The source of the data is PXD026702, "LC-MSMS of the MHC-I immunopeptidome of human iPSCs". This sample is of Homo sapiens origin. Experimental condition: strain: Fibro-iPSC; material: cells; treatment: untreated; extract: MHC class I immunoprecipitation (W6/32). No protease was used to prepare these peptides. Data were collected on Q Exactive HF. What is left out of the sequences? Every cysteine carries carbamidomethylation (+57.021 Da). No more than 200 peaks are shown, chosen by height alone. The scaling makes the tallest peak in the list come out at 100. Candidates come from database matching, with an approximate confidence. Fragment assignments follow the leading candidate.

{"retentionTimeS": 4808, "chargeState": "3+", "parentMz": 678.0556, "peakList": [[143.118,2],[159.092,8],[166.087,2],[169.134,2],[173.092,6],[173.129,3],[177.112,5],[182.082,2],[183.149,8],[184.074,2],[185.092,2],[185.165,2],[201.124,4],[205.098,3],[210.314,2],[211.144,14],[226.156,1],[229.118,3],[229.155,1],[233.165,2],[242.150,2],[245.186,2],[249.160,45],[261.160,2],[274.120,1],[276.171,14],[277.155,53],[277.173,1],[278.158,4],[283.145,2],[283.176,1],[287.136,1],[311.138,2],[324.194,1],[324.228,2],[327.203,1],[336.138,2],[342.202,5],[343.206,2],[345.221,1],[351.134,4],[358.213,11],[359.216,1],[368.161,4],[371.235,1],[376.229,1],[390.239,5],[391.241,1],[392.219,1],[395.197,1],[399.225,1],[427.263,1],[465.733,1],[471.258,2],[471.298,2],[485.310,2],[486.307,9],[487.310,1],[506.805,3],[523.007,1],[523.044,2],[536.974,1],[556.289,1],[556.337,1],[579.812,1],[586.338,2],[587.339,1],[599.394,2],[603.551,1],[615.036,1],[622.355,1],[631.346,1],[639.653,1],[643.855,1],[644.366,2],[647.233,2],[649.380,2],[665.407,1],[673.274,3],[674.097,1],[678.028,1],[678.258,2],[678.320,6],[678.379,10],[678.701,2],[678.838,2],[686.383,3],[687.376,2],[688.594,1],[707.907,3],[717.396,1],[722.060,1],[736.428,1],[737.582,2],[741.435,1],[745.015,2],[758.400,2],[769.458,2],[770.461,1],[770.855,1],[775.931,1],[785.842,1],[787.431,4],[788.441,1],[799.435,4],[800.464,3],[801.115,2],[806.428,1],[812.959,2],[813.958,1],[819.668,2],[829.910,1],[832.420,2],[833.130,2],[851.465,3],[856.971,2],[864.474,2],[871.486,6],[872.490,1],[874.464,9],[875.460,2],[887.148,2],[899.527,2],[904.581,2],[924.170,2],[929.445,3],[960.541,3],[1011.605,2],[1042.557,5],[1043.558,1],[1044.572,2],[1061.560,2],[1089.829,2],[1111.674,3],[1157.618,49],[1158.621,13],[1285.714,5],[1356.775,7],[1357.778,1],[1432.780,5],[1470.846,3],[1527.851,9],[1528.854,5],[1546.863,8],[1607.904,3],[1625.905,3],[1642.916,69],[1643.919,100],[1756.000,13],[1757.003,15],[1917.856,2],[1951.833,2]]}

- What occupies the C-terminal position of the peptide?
  P = proline.

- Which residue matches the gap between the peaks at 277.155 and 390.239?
  A gap of 113.084 fits leucine or isoleucine (L/I), residue mass 113.084.

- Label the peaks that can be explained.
  173.092 [y2], 287.136 [y4], 471.258 [y6], 686.383 [y8], 787.431 [y9], 874.464 [y10], 1157.618 [y13], 1285.714 [y14], 1432.780 [y15], 1642.916 [y17], 1756.000 [y18], 277.155 [b2], 390.239 [b3], 1042.557 [y12-H2O], 1527.851 [y16-H2O], 812.959 [y17-H2O++], 249.160 [a2], 183.149 [internal LP-CO], 185.092 [internal PS], 211.144 [internal LP], 226.156 [internal KP], 233.165 [internal LF-CO], 242.150 [internal AIG], 261.160 [internal LF], 276.171 [internal FK], 324.228 [internal LPL], 358.213 [internal PLF], 471.298 [internal LPLF], 486.307 [internal PLFK], 277.173 [internal FK M+1], 278.158 [b2 M+1], 359.216 [internal PLF M+1], 391.241 [b3 M+1], 487.310 [internal PLFK M+1], 788.441 [y9 M+1], 875.460 [y10 M+1], 1043.558 [y12-H2O M+1], 1158.621 [y13 M+1], 1528.854 [y16-H2O M+1], 1643.919 [y17 M+1], 1757.003 [y18 M+1]

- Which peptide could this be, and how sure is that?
  LYLPLFKPSVSTSKAIGGGP
Confidence: firm

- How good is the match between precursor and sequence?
  The calculated m/z equals 678.0541; accordingly, the error equals +2.2 ppm.

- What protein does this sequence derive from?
  Electrogenic aspartate/glutamate antiporter SLC25A13, mitochondrial (SLC25A13, Q9UJS0), residues 656 to 675.